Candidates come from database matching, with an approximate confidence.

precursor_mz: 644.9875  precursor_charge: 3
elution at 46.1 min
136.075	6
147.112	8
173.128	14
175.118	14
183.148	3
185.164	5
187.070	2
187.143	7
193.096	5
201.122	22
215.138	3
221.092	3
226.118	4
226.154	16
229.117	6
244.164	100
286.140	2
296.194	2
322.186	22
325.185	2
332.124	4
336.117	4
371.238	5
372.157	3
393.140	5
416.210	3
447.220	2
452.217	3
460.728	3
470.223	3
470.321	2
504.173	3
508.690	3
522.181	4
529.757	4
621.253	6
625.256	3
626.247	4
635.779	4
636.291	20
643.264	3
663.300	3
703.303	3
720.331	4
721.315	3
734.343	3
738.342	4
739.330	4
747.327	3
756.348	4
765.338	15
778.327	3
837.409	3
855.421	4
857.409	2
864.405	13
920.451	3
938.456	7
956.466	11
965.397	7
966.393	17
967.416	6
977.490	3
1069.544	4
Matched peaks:
m/z 147.112: y1 +K
m/z 244.164: y2 +P
m/z 416.210: y4 +GD
m/z 636.291: y6 +GY
m/z 765.338: y7 +E
m/z 864.405: y8 +V
m/z 977.490: y9 +I
m/z 201.122: b2 +VT
m/z 855.421: b8
m/z 956.466: b9 +T
m/z 1069.544: b10 +I
m/z 226.154: y2-H2O
m/z 747.327: y7-H2O
m/z 296.194: b3-H2O
m/z 837.409: b8-H2O
m/z 938.456: b9-H2O
m/z 470.223: b9-NH3 2+
m/z 173.128: a2
m/z 187.070: EG internal
m/z 187.143: TI-CO internal
m/z 193.096: GY-CO internal
m/z 215.138: TI internal
m/z 221.092: GY internal
m/z 226.118: KD[Dehydrated] internal
m/z 229.117: ID internal
m/z 286.140: VEG internal
m/z 336.117: YGD internal
m/z 393.140: GYGD internal
m/z 136.075: imm(Y)
ID: VTIDKD[Dehydrated]NSTIVEGYGDPK, 40% / VTID[Dehydrated]KDNSTIVEGYGDPK, 40% / VTIDKDNS[Dehydrated]TIVEGYGDPK, 10%
Same sequence; the site is what is uncertain.
Protein: Chaperonin GroEL (groEL, A0A0K2G9S5)
Location: 322-339
Precursor neutral mass: 1931.941 Da

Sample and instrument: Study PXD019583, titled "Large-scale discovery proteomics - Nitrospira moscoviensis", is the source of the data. The sample comes from Nitrospira moscoviensis. Sample details: run type: fraction series; strain: M-1; genome: NZ_CP011801.1; material: cells; medium: NOB mineral salts medium with nitrite; setting: membrane bioreactor, steady state; extract: soluble protein fraction, high pH reversed-phase fractionated; fraction: high pH fraction 2. Protease: trypsin. MS instrument: Q Exactive.